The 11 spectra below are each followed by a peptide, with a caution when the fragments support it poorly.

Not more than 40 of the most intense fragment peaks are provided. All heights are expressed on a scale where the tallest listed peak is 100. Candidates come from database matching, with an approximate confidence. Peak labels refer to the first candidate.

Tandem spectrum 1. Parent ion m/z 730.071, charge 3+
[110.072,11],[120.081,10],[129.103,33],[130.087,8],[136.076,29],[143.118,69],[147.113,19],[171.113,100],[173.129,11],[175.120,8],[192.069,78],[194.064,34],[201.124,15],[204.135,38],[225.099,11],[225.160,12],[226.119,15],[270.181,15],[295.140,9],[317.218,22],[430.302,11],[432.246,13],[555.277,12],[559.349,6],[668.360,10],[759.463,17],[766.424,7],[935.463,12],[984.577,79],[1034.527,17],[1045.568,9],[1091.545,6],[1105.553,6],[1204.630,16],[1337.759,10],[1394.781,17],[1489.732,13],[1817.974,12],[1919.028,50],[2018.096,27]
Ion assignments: 110.072 H immonium, 129.103 y1-H2O+, 130.087 y1-NH3+, 143.118 a2+, 147.113 y1+, 171.113 b2+, 173.129 VT-CO internal, 201.124 VT internal, 204.135 y2+, 226.119 PQ internal, 270.181 b3+, 317.218 y3+, 430.302 y4+, 555.277 PQSIE internal, 559.349 y5+, 668.360 PQSIEL internal, 759.463 y7+, 766.424 y14++, 984.577 y9+, 1091.545 b11+, 1204.630 b12+, 1337.759 y12+, 1394.781 y13+, 1817.974 y17+, 1919.028 y18+, 2018.096 y19+
First choice: VAVTGQTHGPE[Methyl]LPQSIELIGK
P(correct): 85%
Bond coverage: 14 of 20
Measured neutral mass: 2187.191 Da

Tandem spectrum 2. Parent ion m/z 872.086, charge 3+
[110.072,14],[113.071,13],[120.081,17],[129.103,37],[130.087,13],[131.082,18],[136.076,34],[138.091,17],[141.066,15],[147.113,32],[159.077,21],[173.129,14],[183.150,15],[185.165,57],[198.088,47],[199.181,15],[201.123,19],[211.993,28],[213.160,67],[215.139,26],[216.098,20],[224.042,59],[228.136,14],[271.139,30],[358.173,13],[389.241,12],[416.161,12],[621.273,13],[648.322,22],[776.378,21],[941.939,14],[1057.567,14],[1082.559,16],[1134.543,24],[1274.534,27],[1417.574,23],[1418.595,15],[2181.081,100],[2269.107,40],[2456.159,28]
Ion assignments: 110.072 H immonium, 129.103 y1-H2O+, 130.087 y1-NH3+, 131.082 a2+, 136.076 Y immonium, 141.066 b2-H2O+, 147.113 y1+, 159.077 b2+, 173.129 TV-CO internal, 198.088 b3-H2O+, 201.123 TV internal, 216.098 b3+, 228.136 VQ internal, 389.241 y3+, 416.161 b5-H2O+, 648.322 y6+, 776.378 y7+, 941.939 y17-NH3++, 2181.081 y20+, 2456.159 y23+
First choice: GTGMSPLAQILHDN[Ammonia-loss]GYTVQGSDIEK
P(correct): 25%
Alternative assignments: GTGMSPLAQ[Ammonia-loss]ILHDNGYTVQGSDIEK - 10%
Measured neutral mass: 2613.236 Da

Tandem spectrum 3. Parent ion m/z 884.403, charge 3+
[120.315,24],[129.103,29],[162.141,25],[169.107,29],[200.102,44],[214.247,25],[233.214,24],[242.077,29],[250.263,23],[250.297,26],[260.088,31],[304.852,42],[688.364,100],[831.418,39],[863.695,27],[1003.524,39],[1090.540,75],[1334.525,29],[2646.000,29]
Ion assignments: 129.103 y1-H2O+, 200.102 AQ internal, 242.077 b3-H2O+, 260.088 b3+, 688.364 y7+, 831.418 y8+, 1003.524 y10+, 1090.540 y11+, 1334.525 b13+
First choice: GSDESDDAKTEAQVQSTAE[Methyl]AGQDVAK
P(correct): 40%
Measured neutral mass: 2650.187 Da

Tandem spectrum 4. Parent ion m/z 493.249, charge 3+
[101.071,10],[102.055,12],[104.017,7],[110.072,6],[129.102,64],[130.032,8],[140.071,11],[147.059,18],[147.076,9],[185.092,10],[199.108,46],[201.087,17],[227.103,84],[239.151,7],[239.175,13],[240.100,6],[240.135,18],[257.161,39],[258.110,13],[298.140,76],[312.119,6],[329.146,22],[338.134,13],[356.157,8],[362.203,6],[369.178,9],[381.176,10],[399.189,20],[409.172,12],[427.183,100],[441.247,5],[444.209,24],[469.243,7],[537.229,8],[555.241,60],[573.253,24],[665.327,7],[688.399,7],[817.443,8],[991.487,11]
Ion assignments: 101.071 a1+, 102.055 E immonium, 129.102 y1-H2O+, 356.157 b4-H2O+, 469.243 b5-H2O+, 688.399 y5+, 817.443 y6+, 991.487 y7+
First choice: QTSGIC[+71.0371]EE[+14.0157]LREK
P(correct): 15%
Alternative assignments: QTSGIC[+71.0371]EELRE[+14.0157]K - 15%; QTSGIC[+71.0371]EELR[+14.0157]EK - 10%
Measured neutral mass: 1476.725 Da

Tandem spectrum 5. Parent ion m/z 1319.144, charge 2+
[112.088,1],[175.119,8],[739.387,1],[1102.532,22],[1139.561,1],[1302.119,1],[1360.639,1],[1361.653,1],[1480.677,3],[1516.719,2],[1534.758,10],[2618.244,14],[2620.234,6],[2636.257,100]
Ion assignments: 112.088 R-NH3 immonium, 175.119 y1+, 739.387 b7+, 1102.532 b10+, 1139.561 y11-NH3+, 1480.677 b13+, 1534.758 y14+
First choice: GFGILNHTFDSYQPMQAGQVGGRR as its M+1 isotope
P(correct): 60%
Measured neutral mass: 2636.273 Da (M+1 peak)

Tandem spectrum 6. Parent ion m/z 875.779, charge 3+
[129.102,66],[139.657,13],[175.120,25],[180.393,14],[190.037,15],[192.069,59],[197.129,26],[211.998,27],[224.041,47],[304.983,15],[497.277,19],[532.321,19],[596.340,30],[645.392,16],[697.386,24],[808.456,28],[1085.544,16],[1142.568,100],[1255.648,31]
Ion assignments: 175.120 y1+, 197.129 PV internal, 497.277 b5+, 596.340 b6+, 645.392 y5+, 697.386 b7+, 808.456 y6+, 1085.544 y8+, 1142.568 y9+, 1255.648 y10+
First choice: DGKPVVTPSQDM[Oxidation]VLGNYYLTLE[Methyl]R
P(correct): 35%
Measured neutral mass: 2624.315 Da

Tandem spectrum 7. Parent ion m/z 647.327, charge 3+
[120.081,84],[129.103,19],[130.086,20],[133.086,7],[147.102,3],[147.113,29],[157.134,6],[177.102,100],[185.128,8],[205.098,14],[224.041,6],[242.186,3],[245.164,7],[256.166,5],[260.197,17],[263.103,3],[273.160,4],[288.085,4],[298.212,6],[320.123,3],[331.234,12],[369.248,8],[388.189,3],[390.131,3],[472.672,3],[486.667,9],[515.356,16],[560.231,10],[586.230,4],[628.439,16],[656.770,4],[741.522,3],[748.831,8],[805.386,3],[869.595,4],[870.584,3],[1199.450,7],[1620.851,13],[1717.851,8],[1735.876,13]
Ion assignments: 120.081 F immonium, 129.103 y1-H2O+, 130.086 y1-NH3+, 147.113 y1+, 157.134 AL-CO internal, 177.102 a2+, 185.128 AL internal, 205.098 b2+, 242.186 y2-H2O+, 256.166 ALA internal, 260.197 y2+, 263.103 FD internal, 298.212 AII internal, 320.123 b3+, 331.234 y3+, 369.248 AIIA internal, 515.356 y5+, 628.439 y6+, 741.522 y7+, 1199.450 b12+, 1620.851 y16+, 1735.876 y17+
First choice: GFDGDALEEVGAIIALALK and a calcium ion in place of two protons (+37.947 Da), position not fixed by the fragments
P(correct): 90%
Measured neutral mass: 1938.959 Da

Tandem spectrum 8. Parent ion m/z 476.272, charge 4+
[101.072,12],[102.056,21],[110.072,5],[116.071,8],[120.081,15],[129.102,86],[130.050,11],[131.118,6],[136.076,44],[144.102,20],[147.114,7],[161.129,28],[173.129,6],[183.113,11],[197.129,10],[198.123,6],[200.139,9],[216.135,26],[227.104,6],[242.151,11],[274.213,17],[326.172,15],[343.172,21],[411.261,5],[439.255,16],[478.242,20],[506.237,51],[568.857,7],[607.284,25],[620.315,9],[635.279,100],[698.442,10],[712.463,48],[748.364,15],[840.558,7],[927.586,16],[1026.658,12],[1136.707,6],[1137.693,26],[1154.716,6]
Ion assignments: 101.072 Q immonium, 102.056 E immonium, 129.102 y1-H2O+, 136.076 Y immonium, 147.114 y1+, 198.123 SK-H2O internal, 216.135 SK internal, 242.151 LQ internal, 343.172 b3+, 478.242 a4+, 506.237 b4+, 568.857 y10-H2O++, 607.284 a5+, 635.279 b5+, 712.463 y6+, 748.364 b6+, 840.558 y7+, 927.586 y8+, 1026.658 y9+, 1136.707 y10-H2O+, 1137.693 y10-NH3+, 1154.716 y10+
First choice: REGYELQVSKPE[Methyl]VIIK
P(correct): 45%
Alternative assignments: REGYELQVSKPEVIIK[Methyl] - 10%
Measured neutral mass: 1901.059 Da

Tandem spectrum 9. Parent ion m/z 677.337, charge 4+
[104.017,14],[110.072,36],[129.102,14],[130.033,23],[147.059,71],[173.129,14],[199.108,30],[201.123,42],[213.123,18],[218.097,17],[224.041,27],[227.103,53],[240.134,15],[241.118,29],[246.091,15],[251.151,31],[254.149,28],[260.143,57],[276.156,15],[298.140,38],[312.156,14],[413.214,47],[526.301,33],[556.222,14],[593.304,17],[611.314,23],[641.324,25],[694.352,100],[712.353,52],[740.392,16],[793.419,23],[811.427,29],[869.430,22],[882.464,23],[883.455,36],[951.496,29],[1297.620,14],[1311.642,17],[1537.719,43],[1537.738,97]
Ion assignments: 110.072 H immonium, 129.102 y1-H2O+, 173.129 TV-CO internal, 199.108 PE-CO internal, 201.123 TV internal, 218.097 AC[+71.0371]-CO internal, 227.103 PE internal, 246.091 AC[+71.0371] internal, 251.151 b2+, 276.156 y2+, 298.140 PEA internal, 312.156 y5-H2O++, 413.214 y3+, 526.301 y4+, 556.222 PEAEE internal, 593.304 b6-H2O+, 611.314 b6+, 641.324 y5+, 694.352 b7-H2O+, 712.353 b7+, 740.392 y6+, 793.419 b8-H2O+, 811.427 b8+, 882.464 b9+, 883.455 y7+, 1311.642 y11+, 1537.738 y13+
First choice: IHTSTATVAC[+71.0371]LPEAEEVE[+14.0157]VDIHEK
P(correct): 15%
Alternative assignments: IHTSTATVAC[+71.0371]LPEAE[+14.0157]EVEVDIHEK - 10%; IHTSTATVAC[+71.0371]LPEAEE[+14.0157]VEVDIHEK - 10%
Measured neutral mass: 2705.319 Da

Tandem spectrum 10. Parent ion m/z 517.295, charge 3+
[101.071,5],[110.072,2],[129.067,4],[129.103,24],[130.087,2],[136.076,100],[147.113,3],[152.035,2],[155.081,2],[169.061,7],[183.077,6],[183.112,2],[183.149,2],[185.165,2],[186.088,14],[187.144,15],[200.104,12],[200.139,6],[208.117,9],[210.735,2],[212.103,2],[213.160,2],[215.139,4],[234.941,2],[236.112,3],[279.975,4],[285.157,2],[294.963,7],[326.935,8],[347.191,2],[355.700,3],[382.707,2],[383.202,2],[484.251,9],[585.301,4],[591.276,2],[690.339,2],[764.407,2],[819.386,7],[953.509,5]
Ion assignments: 101.071 Q immonium, 110.072 H immonium, 129.103 y1-H2O+, 130.087 y1-NH3+, 147.113 y1+, 169.061 b2-NH3+, 186.088 b2+, 285.157 b3+, 484.251 y4+, 585.301 y5+, 953.509 y9+
First choice: GQVLAKPGTITPH[Oxidation]SK
P(correct): 30%
Alternative assignments: GQVLAKPGTITP[Oxidation]HSK - 10%
Measured neutral mass: 1548.863 Da

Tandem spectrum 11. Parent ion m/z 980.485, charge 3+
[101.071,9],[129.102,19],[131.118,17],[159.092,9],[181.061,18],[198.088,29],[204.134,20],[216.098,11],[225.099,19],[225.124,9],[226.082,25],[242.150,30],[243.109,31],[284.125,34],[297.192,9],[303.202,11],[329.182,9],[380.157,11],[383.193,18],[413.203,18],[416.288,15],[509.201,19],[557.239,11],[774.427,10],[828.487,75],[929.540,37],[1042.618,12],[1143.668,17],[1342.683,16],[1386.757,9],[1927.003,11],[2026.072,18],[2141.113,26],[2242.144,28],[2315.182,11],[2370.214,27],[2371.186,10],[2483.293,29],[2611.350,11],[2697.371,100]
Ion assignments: 101.071 a1+, 129.102 y1-H2O+, 159.092 W immonium, 204.134 y2+, 225.099 b2-H2O+, 226.082 b2-NH3+, 243.109 b2+, 284.125 PGE internal, 297.192 PAK internal, 303.202 y3+, 380.157 b4-NH3+, 383.193 PGEV internal, 413.203 PSLD internal, 416.288 y4+, 509.201 b5-NH3+, 557.239 PGEVC[+71.0371] internal, 828.487 y8+, 929.540 y9+, 1042.618 y10+, 1143.668 y11+, 1386.757 y14+, 2026.072 y19-H2O+, 2141.113 y20+, 2315.182 y21+, 2697.371 y25+
First choice: QNPGEVC[+71.0371]PAKWEE[+14.0157]GGETLTPSLDLVGK
P(correct): 20%
Alternative assignments: QNPGEVC[+71.0371]PAKWE[+14.0157]EGGETLTPSLDLVGK - 20%
Measured neutral mass: 2938.433 Da

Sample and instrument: Organism(s): Bacillus subtilis subsp. subtilis str. 168. Cleavage enzyme: trypsin. Acquired on Q Exactive.